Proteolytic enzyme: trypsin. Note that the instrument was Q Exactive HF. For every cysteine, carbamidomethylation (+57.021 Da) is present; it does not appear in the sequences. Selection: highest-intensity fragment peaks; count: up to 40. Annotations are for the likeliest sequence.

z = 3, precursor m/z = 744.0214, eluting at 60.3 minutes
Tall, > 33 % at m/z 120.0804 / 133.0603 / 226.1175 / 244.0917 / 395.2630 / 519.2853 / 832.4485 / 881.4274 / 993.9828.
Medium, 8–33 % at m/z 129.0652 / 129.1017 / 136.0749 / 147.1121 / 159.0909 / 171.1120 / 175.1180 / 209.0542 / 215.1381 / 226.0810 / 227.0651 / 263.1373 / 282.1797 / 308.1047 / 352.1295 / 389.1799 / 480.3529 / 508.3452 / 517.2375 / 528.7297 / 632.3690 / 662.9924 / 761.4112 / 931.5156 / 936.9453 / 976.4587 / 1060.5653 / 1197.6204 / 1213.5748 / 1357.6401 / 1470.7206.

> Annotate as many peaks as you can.
- 175.1180: y1+
- 519.2853: y5+
- 632.3690: y6+
- 761.4112: y7+
- 832.4485: y8+
- 931.5156: y9+
- 1060.5653: y10+
- 1197.6204: y11+
- 1357.6401: y12+
- 1470.7206: y13+
- 881.4274: y15++
- 993.9828: y17++
- 662.9924: y17+++
- 244.0917: b2+
- 936.9453: y16-NH3++
- 226.0810: b2-H2O+
- 227.0651: b2-NH3+
- 171.1120: VA internal
- 226.1175: QP internal
- 389.1799: PQY internal
- 517.2375: QPQY internal
- 136.0749: immonium Y

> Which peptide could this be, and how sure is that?
  DQPQYQLCHEVAEISGSIR, 99%